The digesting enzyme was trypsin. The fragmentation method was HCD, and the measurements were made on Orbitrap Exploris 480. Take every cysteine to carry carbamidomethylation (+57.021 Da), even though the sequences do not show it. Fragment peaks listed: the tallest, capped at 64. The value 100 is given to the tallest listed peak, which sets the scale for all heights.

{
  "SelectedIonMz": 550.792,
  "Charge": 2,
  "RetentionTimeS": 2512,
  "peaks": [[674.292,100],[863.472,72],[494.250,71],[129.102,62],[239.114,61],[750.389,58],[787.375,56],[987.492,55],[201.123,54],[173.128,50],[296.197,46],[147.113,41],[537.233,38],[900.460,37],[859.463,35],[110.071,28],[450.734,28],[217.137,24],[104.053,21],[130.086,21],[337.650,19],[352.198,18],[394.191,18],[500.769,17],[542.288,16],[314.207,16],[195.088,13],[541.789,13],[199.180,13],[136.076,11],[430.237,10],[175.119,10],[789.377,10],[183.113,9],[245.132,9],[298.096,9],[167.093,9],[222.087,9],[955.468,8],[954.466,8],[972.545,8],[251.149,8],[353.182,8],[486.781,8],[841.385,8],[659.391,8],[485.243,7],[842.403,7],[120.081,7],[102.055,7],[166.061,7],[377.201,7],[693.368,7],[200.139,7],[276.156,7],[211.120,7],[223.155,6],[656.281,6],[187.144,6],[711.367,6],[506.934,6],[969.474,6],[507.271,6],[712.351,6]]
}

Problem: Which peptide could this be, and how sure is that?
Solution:
  ISLIHCTEK 99%

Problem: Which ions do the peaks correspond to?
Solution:
- y5, 674.292
- y8 2+, 494.250
- y1-H2O, 129.102
- y6, 787.375
- y8, 987.492
- b2, 201.123
- a2, 173.128
- b3-H2O, 296.197
- y1, 147.113
- y4, 537.233
- y7, 900.460
- H immonium, 110.071
- y7 2+, 450.734
- y1-NH3, 130.086
- y5 2+, 337.650
- y6 2+, 394.191
- precursor-H2O 2+ isotope, 542.288
- b3, 314.207
- precursor-H2O 2+, 541.789
- b2-H2O, 183.113
- int. HC, 298.096
- b8 isotope, 955.468
- b8, 954.466
- int. IH, 251.149
- y8-H2O 2+, 485.243
- E immonium, 102.055
- y3, 377.201
- y2, 276.156
- int. IH-CO, 223.155
- y5-H2O, 656.281
- y8-H2O, 969.474
Likely interfering peptide: THLGGYINAR/2 at m/z 551.29, with y1 175.119, b2 239.114, b3 352.198, y6 693.368, y7 750.389, y8 863.472